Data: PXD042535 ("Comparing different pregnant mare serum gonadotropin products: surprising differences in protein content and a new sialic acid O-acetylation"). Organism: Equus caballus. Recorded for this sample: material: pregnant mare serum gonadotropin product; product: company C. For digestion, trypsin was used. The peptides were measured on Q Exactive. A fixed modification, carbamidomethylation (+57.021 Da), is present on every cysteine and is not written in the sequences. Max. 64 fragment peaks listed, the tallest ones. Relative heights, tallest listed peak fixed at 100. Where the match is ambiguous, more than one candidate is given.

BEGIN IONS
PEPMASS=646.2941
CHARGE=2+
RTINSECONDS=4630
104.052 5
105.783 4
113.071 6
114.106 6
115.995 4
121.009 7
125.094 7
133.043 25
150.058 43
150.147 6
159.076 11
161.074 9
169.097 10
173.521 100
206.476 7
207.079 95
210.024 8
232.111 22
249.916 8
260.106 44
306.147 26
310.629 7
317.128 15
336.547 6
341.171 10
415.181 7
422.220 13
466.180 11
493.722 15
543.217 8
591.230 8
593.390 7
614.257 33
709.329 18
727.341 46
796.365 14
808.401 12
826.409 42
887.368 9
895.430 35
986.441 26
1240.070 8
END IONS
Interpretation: EFHEAIVCVGM
ID confidence: 0.99
Next best: none in contention
Molecular formula: C56H86N14O17S2
Calculated monoisotopic mass: 1290.5737 Da
Mass error: -0.0 ppm
Intensity explained: 61%
Bond coverage: 7 of 10
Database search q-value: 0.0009
Taxon: Equus caballus
Specificity: one end was not made by the enzyme
Ion assignments:
immonium M: 104.052
immonium C(cam): 133.043
y1: 150.058
y2: 207.079
int(VC-CO): 232.111
int(VC): 260.106
y3: 306.147
int(CVG): 317.128
y4: 466.180
b8²⁺: 493.722
b4: 543.217
b5: 614.257
b6-H2O: 709.329
b6: 727.341
b7-H2O: 808.401
b7: 826.409
b8: 986.441